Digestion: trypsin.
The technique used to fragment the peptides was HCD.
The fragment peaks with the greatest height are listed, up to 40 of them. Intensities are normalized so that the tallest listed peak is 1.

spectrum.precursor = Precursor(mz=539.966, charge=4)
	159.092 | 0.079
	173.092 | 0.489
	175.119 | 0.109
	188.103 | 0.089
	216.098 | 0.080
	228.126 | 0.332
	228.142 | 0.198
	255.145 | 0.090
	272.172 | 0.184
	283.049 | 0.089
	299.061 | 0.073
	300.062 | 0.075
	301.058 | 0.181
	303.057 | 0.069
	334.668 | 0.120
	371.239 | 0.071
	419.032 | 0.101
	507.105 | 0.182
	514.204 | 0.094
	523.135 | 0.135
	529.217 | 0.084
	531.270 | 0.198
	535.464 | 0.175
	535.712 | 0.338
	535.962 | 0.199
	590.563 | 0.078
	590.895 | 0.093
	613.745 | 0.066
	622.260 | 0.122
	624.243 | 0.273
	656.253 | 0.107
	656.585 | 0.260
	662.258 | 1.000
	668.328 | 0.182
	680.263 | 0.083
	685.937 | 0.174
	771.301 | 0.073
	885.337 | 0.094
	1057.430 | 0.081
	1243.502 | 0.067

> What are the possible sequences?
1. TANTNDC(cam)HWC(cam)NDHC(cam)VPR	99%

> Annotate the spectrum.
662.26 = y15^3, 173.09 = b2, 535.71 = p-17^4, 624.24 = y14^3, 535.96 = p-17^4 13C, 531.27 = y4, 272.17 = y2, 668.33 = y5, 535.46 = p-18^4, 685.94 = y16^3, 622.26 = y9^2, 334.67 = y5^2, 175.12 = y1, 885.34 = y13^2, 514.20 = y11^3, 590.90 = y13^3 13C, 255.15 = y2-17, 188.10 = int(NT-28), 529.22 = y8^2, 1057.43 = y8, 216.10 = int(NT), 159.09 = imm. W, 590.56 = y13^3, 371.24 = y3, 1243.50 = y9, 613.75 = y9-17^2

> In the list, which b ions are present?
b2.